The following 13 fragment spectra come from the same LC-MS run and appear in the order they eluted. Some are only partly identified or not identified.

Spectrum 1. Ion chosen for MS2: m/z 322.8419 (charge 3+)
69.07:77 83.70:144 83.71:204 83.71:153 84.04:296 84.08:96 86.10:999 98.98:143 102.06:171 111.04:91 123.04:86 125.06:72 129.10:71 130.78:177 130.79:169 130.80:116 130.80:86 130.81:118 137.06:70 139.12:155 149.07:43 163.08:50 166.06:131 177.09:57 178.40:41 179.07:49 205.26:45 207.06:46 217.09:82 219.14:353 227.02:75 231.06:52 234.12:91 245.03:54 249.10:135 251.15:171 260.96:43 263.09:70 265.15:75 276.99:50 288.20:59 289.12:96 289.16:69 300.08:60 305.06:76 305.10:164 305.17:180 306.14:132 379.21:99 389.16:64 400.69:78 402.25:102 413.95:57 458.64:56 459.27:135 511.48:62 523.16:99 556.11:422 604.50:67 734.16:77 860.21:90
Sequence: IHQEGNRL
Match confidence: confident, 99%
Molecular formula: C40H67N15O13 | Protein: AH receptor-interacting protein (AIP, O00170) | Protein positions: 182-189
Labelled peaks: L/I immonium at 86.10 | E-H2O immonium at 84.04 | b2 at 251.15 | E immonium at 102.06 | y4 at 459.27 | y3 at 402.25 | b3 at 379.21 | y2 at 288.20

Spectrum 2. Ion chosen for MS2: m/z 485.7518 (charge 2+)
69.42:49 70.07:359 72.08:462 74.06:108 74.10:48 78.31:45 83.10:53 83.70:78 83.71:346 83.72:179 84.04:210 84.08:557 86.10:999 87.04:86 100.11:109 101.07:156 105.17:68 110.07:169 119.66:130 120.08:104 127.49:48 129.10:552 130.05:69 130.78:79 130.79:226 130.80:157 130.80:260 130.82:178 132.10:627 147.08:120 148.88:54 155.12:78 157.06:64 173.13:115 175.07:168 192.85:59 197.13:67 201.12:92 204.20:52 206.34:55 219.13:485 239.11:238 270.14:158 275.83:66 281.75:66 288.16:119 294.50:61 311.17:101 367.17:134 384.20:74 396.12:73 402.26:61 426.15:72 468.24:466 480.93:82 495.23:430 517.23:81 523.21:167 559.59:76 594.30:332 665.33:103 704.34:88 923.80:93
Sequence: THQQVASSL
Match confidence: confident, 99%
Molecular formula: C40H67N13O15 | Protein: Tetraspanin-32 (TSPAN32, Q96QS1) | Protein positions: 193-201
Labelled peaks: L/I immonium at 86.10 | y1 at 132.10 | y2 at 219.13 | V immonium at 72.08 | b4 at 495.23 | b5 at 594.30 | b2 at 239.11 | Q-NH3 immonium at 84.04 | H immonium at 110.07 | Q immonium at 101.07 | b3 at 367.17 | y3-H2O at 288.16 | a1 at 74.06 | b6 at 665.33 | y2-H2O at 201.12

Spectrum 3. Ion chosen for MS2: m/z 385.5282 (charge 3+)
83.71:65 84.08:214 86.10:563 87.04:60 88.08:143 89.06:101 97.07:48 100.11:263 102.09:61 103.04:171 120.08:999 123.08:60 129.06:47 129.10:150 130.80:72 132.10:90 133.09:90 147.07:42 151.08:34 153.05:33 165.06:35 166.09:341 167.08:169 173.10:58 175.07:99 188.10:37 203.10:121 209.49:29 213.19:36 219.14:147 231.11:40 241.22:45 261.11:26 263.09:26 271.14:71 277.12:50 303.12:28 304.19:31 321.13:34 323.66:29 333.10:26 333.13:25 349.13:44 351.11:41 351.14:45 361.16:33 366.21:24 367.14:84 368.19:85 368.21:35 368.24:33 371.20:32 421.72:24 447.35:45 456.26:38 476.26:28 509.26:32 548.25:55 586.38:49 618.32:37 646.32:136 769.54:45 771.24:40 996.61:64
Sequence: NTHRHLTEF
Match confidence: likely, 75%
Labelled peaks: F immonium at 120.08 | L/I immonium at 86.10 | y1 at 166.09 | b5 at 646.32 | y2-H2O at 277.12 | a5 at 618.32 | a2 at 188.10 | b6-H2O++ at 371.20 | b4 at 509.26 | b5++ at 323.66 | b7-H2O++ at 421.72

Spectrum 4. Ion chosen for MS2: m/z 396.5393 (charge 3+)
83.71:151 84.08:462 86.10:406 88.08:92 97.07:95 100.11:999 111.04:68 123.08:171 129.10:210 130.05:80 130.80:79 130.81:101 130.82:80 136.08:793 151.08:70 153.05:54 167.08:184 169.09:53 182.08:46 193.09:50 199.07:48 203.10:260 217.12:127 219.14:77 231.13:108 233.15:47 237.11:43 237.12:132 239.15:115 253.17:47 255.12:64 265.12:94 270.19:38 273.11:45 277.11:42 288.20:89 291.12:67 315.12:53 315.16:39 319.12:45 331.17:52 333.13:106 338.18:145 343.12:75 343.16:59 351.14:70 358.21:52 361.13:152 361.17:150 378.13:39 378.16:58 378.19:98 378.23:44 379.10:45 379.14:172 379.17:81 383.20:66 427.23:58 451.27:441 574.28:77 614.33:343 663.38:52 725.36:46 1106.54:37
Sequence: KQTSEYLRY
Match confidence: confident, 99%
Molecular formula: C53H82N14O17 | Protein: Thioredoxin-interacting protein (TXNIP, Q9H3M7) | Protein positions: 64-72
Labelled peaks: Y immonium at 136.08 | K-NH3 immonium at 84.08 | y3 at 451.27 | L/I immonium at 86.10 | y4 at 614.33 | y2 at 338.18 | b5 at 574.28 | b4-H2O at 427.23 | b3 at 358.21 | y1 at 182.08 | y5-H2O at 725.36

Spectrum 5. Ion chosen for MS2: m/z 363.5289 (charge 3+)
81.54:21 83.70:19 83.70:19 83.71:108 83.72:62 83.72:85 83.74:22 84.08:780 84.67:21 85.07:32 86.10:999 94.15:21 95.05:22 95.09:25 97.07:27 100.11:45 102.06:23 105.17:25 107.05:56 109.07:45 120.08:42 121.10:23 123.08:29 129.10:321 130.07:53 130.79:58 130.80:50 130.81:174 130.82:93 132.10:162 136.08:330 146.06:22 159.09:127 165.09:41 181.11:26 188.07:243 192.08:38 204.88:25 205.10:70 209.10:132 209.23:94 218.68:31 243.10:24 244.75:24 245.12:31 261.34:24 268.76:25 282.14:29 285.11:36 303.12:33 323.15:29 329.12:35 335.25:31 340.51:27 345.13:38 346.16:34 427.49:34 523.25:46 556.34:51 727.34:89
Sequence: no confident match

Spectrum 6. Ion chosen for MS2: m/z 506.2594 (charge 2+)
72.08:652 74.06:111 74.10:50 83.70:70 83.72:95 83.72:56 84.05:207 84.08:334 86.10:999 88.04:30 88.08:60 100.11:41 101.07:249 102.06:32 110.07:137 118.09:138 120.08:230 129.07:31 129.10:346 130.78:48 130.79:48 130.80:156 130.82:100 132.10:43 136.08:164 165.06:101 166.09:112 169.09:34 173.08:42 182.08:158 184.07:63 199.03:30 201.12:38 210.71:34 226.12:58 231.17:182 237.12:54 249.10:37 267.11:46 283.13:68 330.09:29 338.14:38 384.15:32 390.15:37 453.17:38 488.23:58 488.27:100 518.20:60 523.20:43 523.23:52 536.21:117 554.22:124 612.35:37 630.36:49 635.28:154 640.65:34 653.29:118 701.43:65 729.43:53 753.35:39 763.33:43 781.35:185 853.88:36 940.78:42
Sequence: EHADTVQLV
Match confidence: confident, 99%
Molecular formula: C43H70N12O16 | Protein: Gamma-tubulin complex component 2 (TUBGCP2, Q9BSJ2) | Protein positions: 807-815
Labelled peaks: L/I immonium at 86.10 | V immonium at 72.08 | Q immonium at 101.07 | E-H2O immonium at 84.05 | b7 at 781.35 | y2 at 231.17 | b6-H2O at 635.28 | y1 at 118.09 | H immonium at 110.07 | b5 at 554.22 | b6 at 653.29 | b5-H2O at 536.21 | T immonium at 74.06 | b2 at 267.11 | b7-H2O at 763.33 | a7 at 753.35 | b3 at 338.14 | int TV at 201.12 | b4 at 453.17 | b2-H2O at 249.10 | a1 at 102.06 | D immonium at 88.04

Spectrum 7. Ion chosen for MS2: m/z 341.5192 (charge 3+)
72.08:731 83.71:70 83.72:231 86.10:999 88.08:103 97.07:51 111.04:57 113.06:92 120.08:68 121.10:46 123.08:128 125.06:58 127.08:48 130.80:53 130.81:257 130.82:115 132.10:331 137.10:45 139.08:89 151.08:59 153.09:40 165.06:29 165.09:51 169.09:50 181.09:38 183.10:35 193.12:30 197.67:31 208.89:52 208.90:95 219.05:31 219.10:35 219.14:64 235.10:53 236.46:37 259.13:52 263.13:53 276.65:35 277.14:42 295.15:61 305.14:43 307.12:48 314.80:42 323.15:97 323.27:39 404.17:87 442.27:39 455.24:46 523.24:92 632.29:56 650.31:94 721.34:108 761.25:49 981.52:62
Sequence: EHHFVAVAL
Match confidence: probable, 90%
Molecular formula: C48H71N13O12 | Protein: L-aminoadipate-semialdehyde dehydrogenase-phosphopantetheinyl transferase (AASDHPPT, Q9NRN7) | Protein positions: 237-245
Labelled peaks: L/I immonium at 86.10 | V immonium at 72.08 | y1 at 132.10 | b6 at 721.34 | b5 at 650.31 | b3 at 404.17 | F immonium at 120.08 | b5-H2O at 632.29 | int HFVA at 455.24

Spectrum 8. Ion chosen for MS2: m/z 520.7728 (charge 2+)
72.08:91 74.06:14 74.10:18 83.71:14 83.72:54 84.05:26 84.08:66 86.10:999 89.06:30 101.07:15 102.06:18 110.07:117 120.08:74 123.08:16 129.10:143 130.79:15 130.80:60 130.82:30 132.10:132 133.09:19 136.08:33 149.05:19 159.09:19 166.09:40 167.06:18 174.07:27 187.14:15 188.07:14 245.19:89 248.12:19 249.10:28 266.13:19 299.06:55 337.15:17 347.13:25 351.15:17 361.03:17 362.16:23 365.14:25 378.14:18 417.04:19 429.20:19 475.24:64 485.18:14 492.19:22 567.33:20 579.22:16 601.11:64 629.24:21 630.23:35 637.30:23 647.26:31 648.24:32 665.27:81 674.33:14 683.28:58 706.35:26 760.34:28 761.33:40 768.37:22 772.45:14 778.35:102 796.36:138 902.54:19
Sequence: QHENSSLLL
Match confidence: confident, 99%
Molecular formula: C44H73N13O16 | Protein: Breast cancer type 1 susceptibility protein (BRCA1, P38398) | Protein positions: 284-292
Labelled peaks: L/I immonium at 86.10 | b7 at 796.36 | y1 at 132.10 | H immonium at 110.07 | b7-H2O at 778.35 | y2 at 245.19 | b6-H2O at 665.27 | b6 at 683.28 | b2-NH3 at 249.10 | E-H2O immonium at 84.05 | b4-NH3 at 492.19 | a7 at 768.37 | b2-H2O at 248.12 | b2 at 266.13 | E immonium at 102.06 | b3-NH3 at 378.14 | b5-NH3 at 579.22 | a1 at 101.07

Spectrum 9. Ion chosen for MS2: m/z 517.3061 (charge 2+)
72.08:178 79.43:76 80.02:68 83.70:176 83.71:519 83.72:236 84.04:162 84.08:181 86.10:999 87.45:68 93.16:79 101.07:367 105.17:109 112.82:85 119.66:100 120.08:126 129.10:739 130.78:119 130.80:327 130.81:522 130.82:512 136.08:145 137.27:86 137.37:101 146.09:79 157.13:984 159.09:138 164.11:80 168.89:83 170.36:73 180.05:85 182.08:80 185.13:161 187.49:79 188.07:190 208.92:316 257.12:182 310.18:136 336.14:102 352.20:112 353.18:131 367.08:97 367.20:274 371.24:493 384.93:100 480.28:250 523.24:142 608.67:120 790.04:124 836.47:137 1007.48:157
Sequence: AIQQILGKY
Match confidence: likely, 80%
Labelled peaks: L/I immonium at 86.10 | a2 at 157.13 | Q immonium at 101.07 | y3 at 367.20 | y4 at 480.28 | K-NH3 immonium at 84.08 | Q-NH3 immonium at 84.04 | b2 at 185.13 | Y immonium at 136.08 | y2 at 310.18 | y1 at 182.08

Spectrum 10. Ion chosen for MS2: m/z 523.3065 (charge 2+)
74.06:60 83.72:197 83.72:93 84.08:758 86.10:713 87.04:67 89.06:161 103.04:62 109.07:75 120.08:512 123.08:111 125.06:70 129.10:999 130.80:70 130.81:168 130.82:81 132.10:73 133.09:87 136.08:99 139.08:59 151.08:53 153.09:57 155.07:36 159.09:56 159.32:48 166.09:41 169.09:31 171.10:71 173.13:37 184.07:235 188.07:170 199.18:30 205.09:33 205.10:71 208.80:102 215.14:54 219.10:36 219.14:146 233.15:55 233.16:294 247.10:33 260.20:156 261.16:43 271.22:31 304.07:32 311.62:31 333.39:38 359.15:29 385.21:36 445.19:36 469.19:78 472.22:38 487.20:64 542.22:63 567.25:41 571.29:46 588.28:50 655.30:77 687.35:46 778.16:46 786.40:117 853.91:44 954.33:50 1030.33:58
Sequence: KSWADVVKL
Match confidence: probable, 95%
Molecular formula: C49H80N12O13 | Protein: Proliferation marker protein Ki-67 (MKI67, P46013) | Protein positions: 659-667
Labelled peaks: K-NH3 immonium at 84.08 | L/I immonium at 86.10 | y2 at 260.20 | y1 at 132.10 | W immonium at 159.09 | b5 at 588.28 | b6 at 687.35

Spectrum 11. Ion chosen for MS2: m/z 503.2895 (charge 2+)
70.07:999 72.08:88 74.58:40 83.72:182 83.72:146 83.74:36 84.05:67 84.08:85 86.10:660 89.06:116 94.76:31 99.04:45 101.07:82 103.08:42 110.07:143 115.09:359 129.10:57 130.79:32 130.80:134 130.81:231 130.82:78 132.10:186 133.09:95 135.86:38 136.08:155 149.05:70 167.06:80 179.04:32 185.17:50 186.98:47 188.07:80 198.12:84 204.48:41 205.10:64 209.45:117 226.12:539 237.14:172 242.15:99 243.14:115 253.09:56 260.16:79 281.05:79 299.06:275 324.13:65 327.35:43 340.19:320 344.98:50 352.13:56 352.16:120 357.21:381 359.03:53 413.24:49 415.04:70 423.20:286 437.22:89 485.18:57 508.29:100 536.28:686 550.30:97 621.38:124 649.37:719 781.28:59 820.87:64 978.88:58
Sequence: VHDAILPQL
Match confidence: confident, 99%
Molecular formula: C46H76N12O13 | Protein: Nucleolar complex protein 4 homolog (NOC4L, Q9BVI4) | Protein positions: 276-284
Labelled peaks: P immonium at 70.07 | b6 at 649.37 | b5 at 536.28 | L/I immonium at 86.10 | int PQ at 226.12 | y3 at 357.21 | y3-NH3 at 340.19 | b4 at 423.20 | y1 at 132.10 | b2 at 237.14 | H immonium at 110.07 | a6 at 621.38 | b3 at 352.16 | y2-NH3 at 243.14 | a5 at 508.29 | y2-H2O at 242.15 | int HDAI at 437.22 | V immonium at 72.08 | int PQ-CO at 198.12 | Q immonium at 101.07 | y2 at 260.16 | Q-NH3 immonium at 84.05 | int HDA at 324.13 | int HD at 253.09 | int DAIL at 413.24

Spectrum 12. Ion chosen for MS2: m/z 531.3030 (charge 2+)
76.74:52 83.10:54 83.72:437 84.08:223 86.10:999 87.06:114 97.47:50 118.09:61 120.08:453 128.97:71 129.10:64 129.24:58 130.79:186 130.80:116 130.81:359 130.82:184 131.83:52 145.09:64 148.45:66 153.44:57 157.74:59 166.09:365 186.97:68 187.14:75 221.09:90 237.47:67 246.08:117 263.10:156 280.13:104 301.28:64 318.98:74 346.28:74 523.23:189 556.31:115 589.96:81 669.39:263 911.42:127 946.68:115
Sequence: KVNVDIINF
Match confidence: possible, 55%
Labelled peaks: L/I immonium at 86.10 | F immonium at 120.08 | y1 at 166.09 | b6 at 669.39 | K-NH3 immonium at 84.08 | y2-NH3 at 263.10 | b5 at 556.31 | N immonium at 87.06 | y2 at 280.13

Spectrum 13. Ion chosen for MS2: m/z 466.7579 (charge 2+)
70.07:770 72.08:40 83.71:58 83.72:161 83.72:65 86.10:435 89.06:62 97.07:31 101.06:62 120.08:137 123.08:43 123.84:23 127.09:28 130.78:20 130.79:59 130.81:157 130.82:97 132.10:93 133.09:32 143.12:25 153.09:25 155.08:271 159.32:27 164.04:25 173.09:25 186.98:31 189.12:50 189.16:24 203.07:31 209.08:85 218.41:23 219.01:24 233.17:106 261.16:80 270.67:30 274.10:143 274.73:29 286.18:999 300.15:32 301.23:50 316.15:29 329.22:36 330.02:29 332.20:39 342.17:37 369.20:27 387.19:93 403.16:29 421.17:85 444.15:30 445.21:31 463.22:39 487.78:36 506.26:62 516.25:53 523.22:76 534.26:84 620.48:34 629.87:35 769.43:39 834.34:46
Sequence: FLSDAIPGL
Match confidence: probable, 95%
Molecular formula: C44H69N9O13 | Protein: TBC1 domain family member 15 (TBC1D15, Q8TC07) | Protein positions: 279-287
Labelled peaks: y3 at 286.18 | P immonium at 70.07 | L/I immonium at 86.10 | int PG at 155.08 | int SDA at 274.10 | F immonium at 120.08 | a2 at 233.17 | y1 at 132.10 | int LSDA at 387.19 | b5 at 534.26 | b2 at 261.16 | a5 at 506.26 | b5-H2O at 516.25 | y2 at 189.12 | b4 at 463.22 | int DAI at 300.15 | b4-H2O at 445.21 | int SD at 203.07 | int LSD at 316.15 | int PG-CO at 127.09

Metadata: The sample under study is from Homo sapiens. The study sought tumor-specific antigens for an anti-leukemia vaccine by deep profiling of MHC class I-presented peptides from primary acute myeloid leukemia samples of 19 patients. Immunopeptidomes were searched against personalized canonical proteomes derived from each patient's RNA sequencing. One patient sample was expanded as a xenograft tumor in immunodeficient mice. Protease treatment was omitted before the peptides were measured. Acquisition was done on Q Exactive HF.